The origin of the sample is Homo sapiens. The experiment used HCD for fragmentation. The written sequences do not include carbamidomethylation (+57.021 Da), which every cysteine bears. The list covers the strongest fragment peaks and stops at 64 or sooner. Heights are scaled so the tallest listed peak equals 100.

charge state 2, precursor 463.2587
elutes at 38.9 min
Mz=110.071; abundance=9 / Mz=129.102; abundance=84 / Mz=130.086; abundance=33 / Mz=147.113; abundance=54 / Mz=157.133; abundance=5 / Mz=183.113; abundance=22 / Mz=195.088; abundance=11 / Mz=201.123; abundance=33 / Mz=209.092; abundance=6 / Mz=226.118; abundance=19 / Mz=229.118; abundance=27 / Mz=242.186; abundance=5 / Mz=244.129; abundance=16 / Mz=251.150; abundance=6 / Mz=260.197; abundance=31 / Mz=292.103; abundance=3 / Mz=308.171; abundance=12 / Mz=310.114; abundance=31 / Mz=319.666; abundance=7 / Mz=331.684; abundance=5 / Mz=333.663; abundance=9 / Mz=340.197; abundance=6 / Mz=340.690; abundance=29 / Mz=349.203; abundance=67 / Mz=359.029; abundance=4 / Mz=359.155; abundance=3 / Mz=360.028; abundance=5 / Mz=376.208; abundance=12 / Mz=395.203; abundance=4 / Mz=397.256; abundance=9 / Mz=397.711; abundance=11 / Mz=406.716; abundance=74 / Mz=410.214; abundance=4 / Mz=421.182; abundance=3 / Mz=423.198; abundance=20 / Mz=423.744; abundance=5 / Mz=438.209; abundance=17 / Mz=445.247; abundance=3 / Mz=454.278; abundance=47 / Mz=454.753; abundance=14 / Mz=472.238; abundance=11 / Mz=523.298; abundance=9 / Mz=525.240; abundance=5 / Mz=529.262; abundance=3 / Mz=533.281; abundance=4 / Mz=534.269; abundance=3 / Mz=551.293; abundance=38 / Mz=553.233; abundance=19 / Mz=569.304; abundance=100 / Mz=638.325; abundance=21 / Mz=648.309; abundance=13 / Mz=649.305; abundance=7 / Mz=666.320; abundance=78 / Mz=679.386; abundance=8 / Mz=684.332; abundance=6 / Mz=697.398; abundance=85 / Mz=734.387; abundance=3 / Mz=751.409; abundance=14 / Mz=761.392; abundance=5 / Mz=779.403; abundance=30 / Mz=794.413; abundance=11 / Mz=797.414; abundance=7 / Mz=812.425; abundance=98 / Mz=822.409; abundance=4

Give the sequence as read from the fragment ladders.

In neutral form, the 2+ precursor at m/z 463.2587 has a mass of 924.503 Da.

y series | from C-terminus | start H2O + H+ (19.018):
y1 147.113: +128.095 = K
y2 260.197: +113.084 = L/I
y3 397.256: +137.059 = H
y4 454.278: +57.022 = G
y5 569.304: +115.026 = D
y6 697.398: +128.094 = K
y7 812.425: +115.027 = D
Delta mass, final y ion to intact peptide (MH+): 113.09 = L/I

b series, N-terminal end first, starting from the mass of a proton (1.007):
b2 229.118: +228.111 = a gap that could be D + L/I, or E + V, or M + P
b4 472.238: +243.120 = a gap that could be D + K, or G + W, or R + S
b5 529.262: +57.024 = G
b6 666.320: +137.058 = H
b7 779.403: +113.083 = L/I
(MH+ - H2O) less the final b ion: 128.10 = K

For the matched peptide, LDKDGHIK, the calculated mass is 924.503 Da. The steps do not tell L from I, so the letters chosen there are not shown by the ladders.

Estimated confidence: 0.99
Identified fragments: 110.071 is immonium H; 129.102 is y1-H2O; 130.086 is y1-NH3; 147.113 is y1; 195.088 is internal GH; 201.123 is a2; 229.118 is b2; 242.186 is y2-H2O; 244.129 is internal DK; 251.150 is internal HI; 260.197 is y2; 308.171 is internal GHI; 310.114 is internal DGH; 333.663 is b6²⁺; 340.197 is y6-H2O²⁺; 340.690 is y6-NH3²⁺; 349.203 is y6²⁺; 359.155 is internal DKD; 397.256 is y3; 397.711 is y7-H2O²⁺; 406.716 is y7²⁺; 423.198 is internal DGHI; 438.209 is internal KDGH; 454.278 is y4; 472.238 is b4; 529.262 is b5; 551.293 is y5-H2O; 569.304 is y5; 638.325 is a6; 648.309 is b6-H2O; 666.320 is b6; 679.386 is y6-H2O; 697.398 is y6; 751.409 is a7; 761.392 is b7-H2O; 779.403 is b7; 794.413 is y7-H2O; 812.425 is y7